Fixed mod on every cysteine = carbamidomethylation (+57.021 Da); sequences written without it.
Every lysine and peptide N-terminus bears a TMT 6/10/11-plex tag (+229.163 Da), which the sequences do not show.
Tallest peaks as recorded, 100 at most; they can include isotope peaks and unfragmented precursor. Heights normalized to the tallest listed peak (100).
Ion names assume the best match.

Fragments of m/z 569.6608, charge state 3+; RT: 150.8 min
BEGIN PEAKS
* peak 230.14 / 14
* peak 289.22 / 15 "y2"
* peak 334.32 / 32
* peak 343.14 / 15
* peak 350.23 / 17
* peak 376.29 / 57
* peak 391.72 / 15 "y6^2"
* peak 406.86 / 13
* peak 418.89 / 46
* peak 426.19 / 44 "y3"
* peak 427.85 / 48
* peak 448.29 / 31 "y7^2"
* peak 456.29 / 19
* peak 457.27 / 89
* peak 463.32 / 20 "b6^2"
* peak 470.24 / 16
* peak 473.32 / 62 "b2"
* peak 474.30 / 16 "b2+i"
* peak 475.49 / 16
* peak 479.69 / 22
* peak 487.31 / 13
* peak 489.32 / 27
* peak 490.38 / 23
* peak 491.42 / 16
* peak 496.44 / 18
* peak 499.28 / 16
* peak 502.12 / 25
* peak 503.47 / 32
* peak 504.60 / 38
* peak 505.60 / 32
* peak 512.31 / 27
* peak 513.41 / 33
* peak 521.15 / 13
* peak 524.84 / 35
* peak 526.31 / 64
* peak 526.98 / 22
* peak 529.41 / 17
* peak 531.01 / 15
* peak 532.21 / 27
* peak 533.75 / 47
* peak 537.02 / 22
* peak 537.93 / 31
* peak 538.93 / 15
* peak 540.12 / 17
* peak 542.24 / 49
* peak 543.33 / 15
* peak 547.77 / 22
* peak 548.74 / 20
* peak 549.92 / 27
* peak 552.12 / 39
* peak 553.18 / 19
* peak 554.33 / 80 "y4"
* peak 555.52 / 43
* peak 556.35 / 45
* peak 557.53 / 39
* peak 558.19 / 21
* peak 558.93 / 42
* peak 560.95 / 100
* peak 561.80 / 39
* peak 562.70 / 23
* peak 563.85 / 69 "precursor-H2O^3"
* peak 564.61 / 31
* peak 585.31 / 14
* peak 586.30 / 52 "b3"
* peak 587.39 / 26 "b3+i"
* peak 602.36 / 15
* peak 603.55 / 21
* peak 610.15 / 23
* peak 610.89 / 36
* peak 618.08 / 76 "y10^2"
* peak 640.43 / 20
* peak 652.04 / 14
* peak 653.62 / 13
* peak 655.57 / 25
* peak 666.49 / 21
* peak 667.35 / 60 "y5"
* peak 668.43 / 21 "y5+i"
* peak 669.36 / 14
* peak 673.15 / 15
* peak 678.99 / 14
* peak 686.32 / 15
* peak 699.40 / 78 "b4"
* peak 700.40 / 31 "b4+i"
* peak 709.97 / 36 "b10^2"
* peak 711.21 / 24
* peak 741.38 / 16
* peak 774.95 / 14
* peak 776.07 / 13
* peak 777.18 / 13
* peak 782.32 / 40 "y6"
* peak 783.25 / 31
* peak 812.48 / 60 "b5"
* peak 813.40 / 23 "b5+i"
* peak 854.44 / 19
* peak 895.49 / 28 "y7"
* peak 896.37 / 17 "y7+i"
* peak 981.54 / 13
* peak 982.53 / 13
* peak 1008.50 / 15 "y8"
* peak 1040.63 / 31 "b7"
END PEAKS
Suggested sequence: ENLLLLDLQHNR
Est. probability: 99%
Other candidates: none close
Modifications: only the fixed ones
Chemical formula: C72[13C]4H128N21[15N]O22
Calculated mass: 1705.9678 Da
Precursor error: -4.2 ppm
Bond coverage: 9 of 11
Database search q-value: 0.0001
Source protein: Prolargin (Prelp, Q9EQP5)
Species: Rattus norvegicus
Precursor neutral mass: 1705.961 Da
Cleavage: one end was not made by the enzyme
Order not fixed by the main ion series: E1-N2, N11-R12

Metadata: The analysed material came from Rattus norvegicus. The sample: strain: Han Wistar (RjHan:WI); time: 12 weeks on diet; diet: CDAA and CSAA animals mixed in one TMT plex. Proteins were proteolysed with trypsin. Instrument: Orbitrap Fusion Lumos (fragmentation by CID). MS2 resolution: low (0.5 m/z tolerance).